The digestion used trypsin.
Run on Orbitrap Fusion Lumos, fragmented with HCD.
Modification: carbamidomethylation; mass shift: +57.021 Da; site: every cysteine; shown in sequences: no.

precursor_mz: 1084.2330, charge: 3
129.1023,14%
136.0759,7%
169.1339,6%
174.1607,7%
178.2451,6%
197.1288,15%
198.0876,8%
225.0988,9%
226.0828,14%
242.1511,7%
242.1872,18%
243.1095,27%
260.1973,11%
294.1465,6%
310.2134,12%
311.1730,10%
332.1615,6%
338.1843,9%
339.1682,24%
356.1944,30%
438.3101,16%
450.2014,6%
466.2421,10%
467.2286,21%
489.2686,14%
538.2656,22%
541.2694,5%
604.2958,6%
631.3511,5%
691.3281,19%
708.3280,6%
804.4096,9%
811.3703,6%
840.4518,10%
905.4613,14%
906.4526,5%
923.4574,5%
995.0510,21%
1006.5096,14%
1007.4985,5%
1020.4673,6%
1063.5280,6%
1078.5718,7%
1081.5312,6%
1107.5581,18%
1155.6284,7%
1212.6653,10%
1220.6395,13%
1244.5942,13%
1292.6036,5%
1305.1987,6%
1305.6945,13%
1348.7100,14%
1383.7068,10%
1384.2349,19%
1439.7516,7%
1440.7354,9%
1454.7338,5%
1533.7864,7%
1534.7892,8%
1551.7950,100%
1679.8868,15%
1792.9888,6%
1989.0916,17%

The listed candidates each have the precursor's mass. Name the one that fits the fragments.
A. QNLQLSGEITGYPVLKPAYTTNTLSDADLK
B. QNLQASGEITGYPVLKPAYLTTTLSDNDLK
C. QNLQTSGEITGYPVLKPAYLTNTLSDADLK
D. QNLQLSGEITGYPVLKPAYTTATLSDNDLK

Option: B; peptide: QNLQASGEITGYPVLKPAYLTTTLSDNDLK.

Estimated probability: 99%
Fragment assignments:
m/z 129.1023: y1-H2O
m/z 136.0759: Imm-Y
m/z 169.1339: internal PV-CO
m/z 197.1288: internal PV
m/z 225.0988: b2-H2O
m/z 226.0828: b2-NH3
m/z 242.1511: internal LQ
m/z 242.1872: y2-H2O
m/z 243.1095: b2
m/z 260.1973: y2
m/z 310.2134: internal PVL
m/z 332.1615: internal PAY
m/z 338.1843: b3-H2O
m/z 339.1682: b3-NH3
m/z 356.1944: b3
m/z 438.3101: internal PVLK
m/z 466.2421: b4-H2O
m/z 467.2286: b4-NH3
m/z 489.2686: y4
m/z 538.2656: b5-NH3
m/z 604.2958: y5
m/z 691.3281: y6
m/z 804.4096: y7
m/z 840.4518: y15(2+)
m/z 905.4613: y8
m/z 923.4574: b9-H2O
m/z 995.0510: y18(2+)
m/z 1006.5096: y9
m/z 1078.5718: p-NH3(3+)
m/z 1081.5312: b11-H2O
m/z 1107.5581: y10
m/z 1155.6284: y21(2+)
m/z 1220.6395: y11
m/z 1244.5942: b12-H2O
m/z 1305.1987: y24(2+)
m/z 1305.6945: y24(2+) 13C
m/z 1348.7100: y25(2+)
m/z 1383.7068: y12
m/z 1384.2349: y26(2+)
m/z 1439.7516: y27-NH3(2+)
m/z 1454.7338: y13
m/z 1533.7864: y14-H2O
m/z 1534.7892: y14-H2O 13C
m/z 1551.7950: y14
m/z 1679.8868: y15
m/z 1792.9888: y16
m/z 1989.0916: y18